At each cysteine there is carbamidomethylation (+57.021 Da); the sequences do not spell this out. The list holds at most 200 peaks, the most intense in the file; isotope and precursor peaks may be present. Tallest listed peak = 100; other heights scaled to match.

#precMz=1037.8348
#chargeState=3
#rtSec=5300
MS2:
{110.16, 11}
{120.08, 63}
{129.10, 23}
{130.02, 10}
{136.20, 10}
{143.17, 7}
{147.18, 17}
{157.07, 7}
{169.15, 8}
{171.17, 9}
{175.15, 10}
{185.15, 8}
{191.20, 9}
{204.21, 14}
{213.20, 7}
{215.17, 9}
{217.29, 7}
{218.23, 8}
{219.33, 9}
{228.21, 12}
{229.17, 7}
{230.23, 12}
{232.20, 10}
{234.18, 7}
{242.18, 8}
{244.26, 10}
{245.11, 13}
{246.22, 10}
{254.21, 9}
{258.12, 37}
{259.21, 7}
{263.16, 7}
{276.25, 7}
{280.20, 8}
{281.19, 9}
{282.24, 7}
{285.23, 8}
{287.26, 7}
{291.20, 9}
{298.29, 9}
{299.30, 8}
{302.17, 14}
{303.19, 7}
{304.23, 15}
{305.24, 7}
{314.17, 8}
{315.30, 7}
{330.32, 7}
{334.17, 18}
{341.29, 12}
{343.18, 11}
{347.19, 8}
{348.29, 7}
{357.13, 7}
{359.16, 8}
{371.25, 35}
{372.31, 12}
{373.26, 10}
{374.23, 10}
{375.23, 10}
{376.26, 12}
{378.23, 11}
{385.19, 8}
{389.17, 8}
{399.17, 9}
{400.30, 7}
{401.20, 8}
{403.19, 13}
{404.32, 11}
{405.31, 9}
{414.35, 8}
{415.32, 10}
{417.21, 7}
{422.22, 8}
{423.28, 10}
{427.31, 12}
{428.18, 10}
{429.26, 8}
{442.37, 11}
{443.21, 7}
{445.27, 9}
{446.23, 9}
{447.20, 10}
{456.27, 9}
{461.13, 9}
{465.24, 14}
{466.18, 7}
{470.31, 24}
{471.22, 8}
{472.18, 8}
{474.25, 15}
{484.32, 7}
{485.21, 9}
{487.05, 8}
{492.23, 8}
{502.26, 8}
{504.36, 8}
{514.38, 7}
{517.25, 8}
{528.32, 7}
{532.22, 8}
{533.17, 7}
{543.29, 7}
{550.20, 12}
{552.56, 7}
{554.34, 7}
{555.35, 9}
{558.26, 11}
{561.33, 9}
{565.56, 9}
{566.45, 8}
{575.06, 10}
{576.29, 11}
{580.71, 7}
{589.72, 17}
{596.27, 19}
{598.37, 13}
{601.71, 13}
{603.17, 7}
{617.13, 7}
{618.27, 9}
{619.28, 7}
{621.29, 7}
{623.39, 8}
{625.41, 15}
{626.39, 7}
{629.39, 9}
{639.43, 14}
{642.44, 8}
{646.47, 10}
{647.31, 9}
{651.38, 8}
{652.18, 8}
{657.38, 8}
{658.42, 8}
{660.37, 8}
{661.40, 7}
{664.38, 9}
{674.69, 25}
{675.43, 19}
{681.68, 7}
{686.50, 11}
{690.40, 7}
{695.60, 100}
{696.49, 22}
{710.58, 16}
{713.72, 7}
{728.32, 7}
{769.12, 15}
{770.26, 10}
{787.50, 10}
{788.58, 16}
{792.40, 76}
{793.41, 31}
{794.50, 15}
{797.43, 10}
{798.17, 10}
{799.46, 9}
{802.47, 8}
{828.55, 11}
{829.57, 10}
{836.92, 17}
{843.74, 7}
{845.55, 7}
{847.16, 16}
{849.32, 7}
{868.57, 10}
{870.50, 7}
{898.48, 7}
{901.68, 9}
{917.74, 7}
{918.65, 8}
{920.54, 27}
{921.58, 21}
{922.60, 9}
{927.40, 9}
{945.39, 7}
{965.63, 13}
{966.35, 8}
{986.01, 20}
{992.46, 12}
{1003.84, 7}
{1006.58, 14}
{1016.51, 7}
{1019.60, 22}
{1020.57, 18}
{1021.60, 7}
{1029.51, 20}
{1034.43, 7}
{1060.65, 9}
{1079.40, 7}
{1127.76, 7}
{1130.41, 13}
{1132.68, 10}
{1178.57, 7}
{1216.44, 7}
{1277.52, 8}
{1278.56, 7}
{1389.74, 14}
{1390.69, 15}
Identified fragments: 110.16 = imm(H), 120.08 = imm(F), 129.10 = y1-H2O, 147.18 = y1, 191.20 = a2, 204.21 = y2, 291.20 = y3, 334.17 = b3, 378.23 = y4, 403.19 = b4-H2O, 465.24 = y5, 532.22 = b5-H2O or y15+++, 550.20 = b5, 596.27 = y6, 621.29 = b6, 695.60 = y13++, 710.58 = b14++, 788.58 = b16++ or y15-H2O++, 792.40 = y8, 793.41 = y8 13C, 797.43 = y15++, 847.16 = y16++, 920.54 = y9, 992.46 = b9, 1019.60 = y10, 1020.57 = y10 13C, 1060.65 = y21++, 1132.68 = y11, 1178.57 = b11, 1277.52 = b12, 1278.56 = b12 13C, 1389.74 = y13, 1390.69 = y13 13C
Interpretation: FADSEASFHDAVAAVGFPCIVKPVMSSSGK, 99%
Matched intensity: 29% | Bonds covered: 19 of 29 | Order not fixed by the main ion series: F1-D3, S4-E5, S7-H9, D10-A11, G16-F17, P18-C19, P23-V24

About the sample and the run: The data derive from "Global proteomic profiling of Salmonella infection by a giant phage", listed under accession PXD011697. Sample source (organism): Salmonella phage SPN3US. Recorded for this sample: material: cells; medium: M9CA medium with glucose. The digest was prepared with trypsin. The measurements were made on Orbitrap Fusion Lumos. Fragment masses are of low resolution, good to about 0.5 m/z.